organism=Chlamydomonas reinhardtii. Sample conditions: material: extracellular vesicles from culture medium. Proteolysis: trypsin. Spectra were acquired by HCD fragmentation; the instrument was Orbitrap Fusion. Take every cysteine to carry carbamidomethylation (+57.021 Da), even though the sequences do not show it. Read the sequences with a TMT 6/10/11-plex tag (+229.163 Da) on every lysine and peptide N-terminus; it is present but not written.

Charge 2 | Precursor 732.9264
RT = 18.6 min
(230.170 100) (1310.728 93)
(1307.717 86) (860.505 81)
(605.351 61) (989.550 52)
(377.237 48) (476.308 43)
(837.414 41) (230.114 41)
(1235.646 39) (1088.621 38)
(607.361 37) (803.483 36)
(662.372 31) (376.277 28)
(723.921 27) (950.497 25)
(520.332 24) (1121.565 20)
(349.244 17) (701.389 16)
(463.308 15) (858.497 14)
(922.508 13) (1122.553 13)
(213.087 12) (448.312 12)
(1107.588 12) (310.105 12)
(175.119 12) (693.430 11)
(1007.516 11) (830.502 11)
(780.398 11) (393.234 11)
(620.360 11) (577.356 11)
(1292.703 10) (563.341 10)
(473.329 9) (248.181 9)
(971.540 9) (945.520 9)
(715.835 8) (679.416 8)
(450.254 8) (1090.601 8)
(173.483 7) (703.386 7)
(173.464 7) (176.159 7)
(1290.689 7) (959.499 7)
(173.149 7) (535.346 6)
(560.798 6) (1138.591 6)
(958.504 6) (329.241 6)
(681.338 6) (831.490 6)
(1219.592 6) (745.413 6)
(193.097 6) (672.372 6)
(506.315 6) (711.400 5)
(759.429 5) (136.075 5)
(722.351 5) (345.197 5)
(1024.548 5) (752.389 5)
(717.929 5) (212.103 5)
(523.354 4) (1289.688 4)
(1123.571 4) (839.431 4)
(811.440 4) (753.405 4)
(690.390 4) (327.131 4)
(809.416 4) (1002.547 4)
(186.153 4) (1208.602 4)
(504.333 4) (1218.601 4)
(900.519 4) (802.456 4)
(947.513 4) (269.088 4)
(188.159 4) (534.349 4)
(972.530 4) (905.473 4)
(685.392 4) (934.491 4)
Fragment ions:
376.277 → y1 +K
463.308 → y2 +S
520.332 → y3 +G
607.361 → y4 +S
803.483 → y6 +PV
860.505 → y7 +G
989.550 → y8 +E
1088.621 → y9 +V
377.237 → b1 +F
476.308 → b2 +V
605.351 → b3 +E
662.372 → b4 +G
759.429 → b5 +P
858.497 → b6 +V
945.520 → b7 +S
1002.547 → b8 +G
393.234 → y6-H2O²⁺
971.540 → y8-H2O
972.530 → y8-NH3
349.244 → a1
448.312 → a2
577.356 → a3
830.502 → a6
723.921 → precursor-H2O²⁺
230.170 → tag ion
Ranked matches: {"FVEGPVSGSK": "secure"}
Mods: only the fixed ones; Theoretical neutral mass: 1463.8390 Da; Bond coverage: 9 of 9; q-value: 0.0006; From protein: Uncharacterized protein (CHLRE_11g467617v5, A0A2K3D7G8); Location: 122-131; Residues whose order the peaks leave open: none